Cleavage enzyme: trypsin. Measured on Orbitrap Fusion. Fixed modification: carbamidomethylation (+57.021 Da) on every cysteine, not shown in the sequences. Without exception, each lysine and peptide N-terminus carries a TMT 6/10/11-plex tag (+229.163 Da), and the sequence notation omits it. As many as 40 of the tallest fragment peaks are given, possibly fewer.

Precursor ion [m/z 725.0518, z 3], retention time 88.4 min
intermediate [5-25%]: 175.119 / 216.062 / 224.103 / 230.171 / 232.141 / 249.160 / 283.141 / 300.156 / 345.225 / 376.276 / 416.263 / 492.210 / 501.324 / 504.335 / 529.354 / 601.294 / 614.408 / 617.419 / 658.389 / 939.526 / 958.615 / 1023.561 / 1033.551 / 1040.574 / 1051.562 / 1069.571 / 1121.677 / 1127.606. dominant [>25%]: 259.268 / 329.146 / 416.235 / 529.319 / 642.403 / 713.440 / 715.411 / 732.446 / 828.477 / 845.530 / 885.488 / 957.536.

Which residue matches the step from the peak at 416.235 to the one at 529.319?
The gap comes to 113.084. The residue that fits is leucine or isoleucine (L/I), residue mass 113.084.

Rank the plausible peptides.
GEILADGPSM[+15.9949]ELGELALGR
ID confidence: 0.99

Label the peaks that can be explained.
175.119 y1, 232.141 y2, 345.225 y3, 416.263 y4, 658.389 y6, 715.411 y7, 957.536 y9, 416.235 b2, 529.319 b3, 642.403 b4, 713.440 b5, 885.488 b7, 1069.571 b9, 939.526 y9-H2O, 1040.574 y10-CH4SO, 1127.606 y11-CH4SO, 1051.562 b9-H2O, 501.324 a3, 614.408 a4, 300.156 internal LAD, 230.171 tag ion

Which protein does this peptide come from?
DNA-directed RNA polymerase subunit beta (rpoB, P37870), residues 739 to 757.